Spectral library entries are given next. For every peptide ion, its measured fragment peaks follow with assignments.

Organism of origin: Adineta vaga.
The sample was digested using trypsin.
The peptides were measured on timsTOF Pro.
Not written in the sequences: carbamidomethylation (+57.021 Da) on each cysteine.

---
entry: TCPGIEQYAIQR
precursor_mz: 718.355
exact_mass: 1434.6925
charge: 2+
msms:
  227.052: 1
  234.089: 3  # a2
  240.170: 2
  262.086: 7  # b2
  268.167: 2  # int(PGI)
  286.154: 1  # y2-NH3
  303.177: 3  # y2
  386.150: 5
  387.134: 1
  397.210: 4  # int(PGIE)
  411.187: 3
  416.160: 3  # b4
  416.267: 4  # y3
  469.738: 4
  471.240: 5
  487.300: 9  # y4
  499.234: 5
  501.229: 1
  501.250: 2  # a5
  511.235: 2  # b5-H2O
  514.689: 1
  519.244: 1
  524.271: 1
  525.272: 3
  526.268: 2
  528.253: 2
  529.243: 4  # b5
  574.805: 1
  578.814: 2  # y10-H2O^2
  579.309: 3  # y10-NH3^2
  579.806: 3  # y10-NH3^2 isotope
  587.817: 100  # y10^2
  640.279: 1  # b6-H2O
  641.337: 2
  650.364: 10  # y5
  658.283: 2  # b6
  658.829: 2  # y11-H2O^2
  662.318: 1
  667.832: 8  # y11^2
  688.339: 3
  709.343: 2  # precursor-H2O^2
  709.848: 3  # precursor-NH3^2
  710.268: 2
  712.377: 1
  720.818: 1
  759.367: 3
  760.414: 2
  761.391: 1  # y6-NH3
  768.172: 2
  778.421: 11  # y6
  786.349: 1  # b7
  842.417: 2
  879.247: 1
  896.276: 2
  907.464: 24  # y7
  914.281: 3
  915.458: 1
  919.319: 2
  920.452: 4
  938.469: 16
  1020.551: 3  # y8
  1077.568: 8  # y9
  1157.605: 1  # y10-NH3
  1174.624: 31  # y10
Estimated probability: 0.99

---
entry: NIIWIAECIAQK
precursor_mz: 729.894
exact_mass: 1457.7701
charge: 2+
msms:
  200.138: 9  # a2
  228.136: 8  # b2
  284.159: 5
  296.200: 8
  300.171: 12  # int(IW)
  311.170: 5
  341.219: 43  # b3
  346.211: 7  # y3
  371.207: 6  # int(WIA)
  380.192: 4
  383.195: 4
  412.257: 4
  414.212: 5
  432.219: 6
  459.293: 8  # y4
  474.200: 8  # int(IAEC)
  482.280: 4
  495.764: 5
  496.275: 5
  499.300: 4  # a4
  500.253: 5  # int(WIAE)
  527.299: 32  # b4
  545.249: 3
  549.798: 5
  551.269: 4  # y9-NH3^2
  559.286: 5
  559.789: 8  # y9^2
  565.257: 3
  587.285: 3
  619.327: 21  # y5
  623.354: 5  # b5-NH3
  631.336: 4
  638.849: 4
  640.387: 9  # b5
  658.325: 4
  661.288: 5
  666.398: 3
  673.304: 4
  688.372: 4
  700.386: 4
  711.418: 7  # b6
  721.364: 4
  723.372: 3
  748.367: 32  # y6
  773.368: 7
  780.394: 6
  786.390: 5
  795.446: 3
  819.402: 100  # y7
  863.422: 6
  893.479: 6
  915.468: 5  # y8-NH3
  930.505: 4
  932.488: 67  # y8
  957.477: 4
  976.509: 6
  990.523: 16
  1047.548: 30
  1098.590: 8
  1100.558: 6  # y9-H2O
  1101.531: 4  # y9-NH3
  1103.550: 4
  1118.567: 54  # y9
  1231.656: 21  # y10
Estimated probability: 0.99

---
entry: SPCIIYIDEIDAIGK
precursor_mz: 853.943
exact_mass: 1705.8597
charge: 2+
msms:
  274.117: 6
  332.193: 5
  345.124: 31  # b3
  355.235: 55
  367.196: 8
  388.255: 8  # y4
  428.226: 6
  430.212: 25  # a4
  440.199: 6  # b4-H2O
  458.207: 40  # b4
  468.318: 24
  484.260: 6  # int(PCII)
  503.280: 7  # y5
  541.262: 13
  543.302: 17
  558.288: 100
  571.290: 45  # b5
  612.244: 6
  654.399: 9
  671.368: 20
  706.051: 9
  707.289: 5
  730.868: 15
  734.358: 25  # b6
  735.353: 10
  739.871: 10
  740.377: 16
  745.411: 12  # y7
  747.403: 8
  762.400: 5
  766.433: 6
  783.438: 11
  796.907: 6
  806.431: 5
  810.421: 7  # y14^2
  810.925: 10  # y14^2 isotope
  820.370: 7
  834.433: 8
  835.435: 13
  836.413: 5
  845.924: 6
  847.443: 8  # b7
  855.905: 16
  856.941: 9
  860.442: 27  # y8
  871.476: 10
  878.443: 9
  921.462: 24
  922.471: 28
  933.451: 7
  973.519: 24  # y9
  1027.449: 14
  1034.543: 6
  1050.509: 12
  1051.518: 36
  1126.516: 8
  1136.586: 32  # y10
  1148.630: 11
  1236.590: 13
  1237.591: 33
  1238.593: 46
  1249.662: 20  # y11
  1350.672: 10
  1351.679: 19
Estimated probability: 0.99

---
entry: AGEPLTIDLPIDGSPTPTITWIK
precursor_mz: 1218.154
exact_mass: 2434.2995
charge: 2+
msms:
  227.105: 4
  331.159: 3
  377.177: 5
  425.277: 7  # int(PLTI)
  441.235: 5  # int(EPLT)
  446.276: 5  # y3
  468.245: 14  # b5
  504.361: 4
  523.293: 4
  540.305: 25  # int(PLTID)
  547.327: 23  # y4
  551.290: 4  # b6-H2O
  552.288: 6
  569.293: 15  # b6
  579.275: 4
  599.304: 5
  635.376: 8
  661.429: 4
  664.368: 21  # b7-H2O
  665.363: 5
  665.380: 5
  682.373: 62  # b7
  682.412: 4
  732.425: 4
  733.404: 6
  779.393: 15  # b8-H2O
  780.410: 5
  797.407: 32  # b8
  839.453: 5
  858.511: 18  # y7
  866.432: 4
  882.493: 28  # a9
  883.512: 4
  892.477: 27  # b9-H2O
  910.489: 100  # b9
  1056.617: 5  # y9
  1089.605: 18  # y20^2
  1090.105: 35  # y20^2 isotope
  1104.527: 4
  1106.545: 4
  1119.490: 3
  1120.614: 4
  1120.635: 5  # b11
  1121.628: 7
  1155.122: 4
  1189.601: 5
  1200.654: 13  # y11
  1201.673: 6
  1202.650: 4
  1204.549: 4
  1209.084: 4
  1209.146: 12  # precursor-H2O^2
  1209.274: 4
  1209.760: 4
  1210.645: 11
  1220.098: 12
  1220.122: 3
  1220.357: 4
  1220.681: 5
  1236.662: 4
  1315.649: 3
  1315.688: 14  # y12
  1317.679: 6
  1525.825: 29  # y14
Estimated probability: 0.99

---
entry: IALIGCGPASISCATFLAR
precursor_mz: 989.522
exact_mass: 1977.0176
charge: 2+
msms:
  275.078: 11
  298.211: 60  # b3
  355.237: 12  # int(ALIG)
  383.304: 21  # a4
  402.180: 13
  411.298: 32  # b4
  445.248: 11
  468.318: 12  # b5
  502.265: 11
  506.313: 38  # y4
  515.265: 35
  516.260: 11
  530.206: 9
  537.341: 16
  544.288: 13
  572.290: 24
  594.360: 15
  600.349: 25
  607.360: 12  # y5
  625.279: 10
  628.352: 64  # b6
  647.342: 11  # y12^2
  647.839: 14  # y12^2 isotope
  657.383: 17
  676.344: 12
  678.398: 21  # y6
  679.389: 10
  685.369: 76  # b7
  687.373: 14
  730.329: 9
  730.366: 9
  756.359: 17
  756.876: 10
  784.367: 59  # y15^2
  830.450: 9
  838.422: 24  # y7
  840.916: 63  # y16^2
  853.466: 33  # b9
  855.443: 10
  897.455: 34  # y17^2
  897.956: 52  # y17^2 isotope
  898.020: 9
  923.471: 10
  925.458: 100  # y8
  927.452: 16
  933.470: 22
  940.494: 36  # b10
  958.980: 11
  981.012: 15  # precursor-NH3^2
  981.511: 23  # precursor-NH3^2 isotope
  992.000: 19
  1033.021: 10
  1035.575: 13  # b11-H2O
  1038.541: 40  # y9
  1053.584: 20  # b11
  1125.561: 23  # y10
  1196.609: 16  # y11
  1293.664: 38  # y12
  1295.653: 14
  1350.683: 45  # y13
  1511.727: 13
  1512.706: 11
  1567.748: 25  # y15
  1569.728: 15
Estimated probability: 0.99

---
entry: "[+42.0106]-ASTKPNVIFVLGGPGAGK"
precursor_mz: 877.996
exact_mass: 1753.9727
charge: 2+
msms:
  274.140: 12  # a3
  281.161: 25
  284.124: 63  # b3-H2O
  299.170: 8
  302.137: 20  # b3
  318.138: 9
  341.165: 8
  394.209: 26
  412.220: 41  # b4-H2O
  424.274: 10
  429.246: 41  # y5
  430.229: 26  # b4
  452.240: 7
  486.266: 29  # y6
  527.290: 8  # b5
  539.333: 8
  543.288: 82  # y7
  550.297: 8
  565.308: 11
  571.326: 17  # int(PNVIF)
  627.352: 8
  635.364: 22  # b12^2
  638.359: 8
  654.880: 10  # b13-H2O^2
  656.373: 58  # y8
  663.371: 12  # y14^2
  664.383: 24
  670.396: 22  # int(PNVIFV)
  690.879: 8
  713.411: 8
  714.809: 8
  718.917: 9  # y15-NH3^2
  723.678: 9
  727.429: 55  # y15^2
  740.388: 28  # b7
  740.408: 9
  755.442: 19  # y9
  756.412: 11
  767.912: 9  # b16-NH3^2
  777.429: 17
  778.445: 11
  799.486: 8
  801.466: 8
  821.471: 22  # y17^2
  845.883: 8
  853.475: 21  # b8
  868.985: 26  # precursor-H2O^2
  869.380: 8
  869.402: 10
  869.480: 39  # precursor-NH3^2
  870.463: 10
  870.916: 9
  879.935: 12
  895.313: 9
  897.509: 8
  902.505: 39  # y10
  903.522: 31
  1015.597: 39  # y11
  1021.972: 12
  1099.620: 20  # b10
  1114.671: 8  # y12
  1212.704: 10  # b11
  1325.757: 100  # y14
  1454.849: 8
Estimated probability: 0.99